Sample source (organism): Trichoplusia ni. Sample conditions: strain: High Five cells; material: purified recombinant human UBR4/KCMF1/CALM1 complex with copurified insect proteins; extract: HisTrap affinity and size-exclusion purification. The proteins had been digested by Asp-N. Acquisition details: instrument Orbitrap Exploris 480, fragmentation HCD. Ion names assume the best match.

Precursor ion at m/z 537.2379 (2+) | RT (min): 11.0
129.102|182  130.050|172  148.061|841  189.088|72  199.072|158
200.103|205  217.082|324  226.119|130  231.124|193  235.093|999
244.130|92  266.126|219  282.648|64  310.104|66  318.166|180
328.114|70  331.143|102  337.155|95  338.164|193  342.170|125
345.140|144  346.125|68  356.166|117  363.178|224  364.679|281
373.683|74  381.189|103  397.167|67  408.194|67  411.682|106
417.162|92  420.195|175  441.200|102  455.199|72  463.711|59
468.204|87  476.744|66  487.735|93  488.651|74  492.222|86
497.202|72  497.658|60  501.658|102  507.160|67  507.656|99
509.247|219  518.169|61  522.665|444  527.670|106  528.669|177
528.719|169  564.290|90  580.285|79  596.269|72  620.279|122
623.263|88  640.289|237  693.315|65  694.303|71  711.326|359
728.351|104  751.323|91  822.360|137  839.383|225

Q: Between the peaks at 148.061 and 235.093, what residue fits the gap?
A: The spacing comes out at 87.032. That corresponds to serine (S), residue mass 87.032.

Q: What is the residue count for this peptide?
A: It has 9 residues.

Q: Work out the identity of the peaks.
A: y1 +E (148.061), y2 +S (235.093), b2 +DK (244.130), b3 +H (381.189), b4 +Q (509.247), b5 +M (640.289), b6 +A (711.326), b6^2+ (356.166), b7 +Q (839.383), b7^2+ (420.195), b8^2+ +S (463.711), y1-H2O (130.050), y2-H2O (217.082), y3-H2O (345.140), y3-NH3 (346.125), y4-NH3 (417.162), b2-H2O (226.119), b3-H2O (363.178), b4-NH3 (492.222), b5-NH3 (623.263), b6-H2O (693.315), b6-NH3 (694.303), b7-NH3 (822.360), b7-NH3^2+ (411.682), b8-NH3^2+ (455.199), precursor-NH3^2+ (528.719), AQ internal (200.103), HQ internal (266.126), QMA internal (331.143), HQM internal (397.167), HQMA internal (468.204)

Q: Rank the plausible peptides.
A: DKHQMAQSE, 99%

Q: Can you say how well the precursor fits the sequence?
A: Theoretical m/z 537.2377; mass error +0.5 ppm.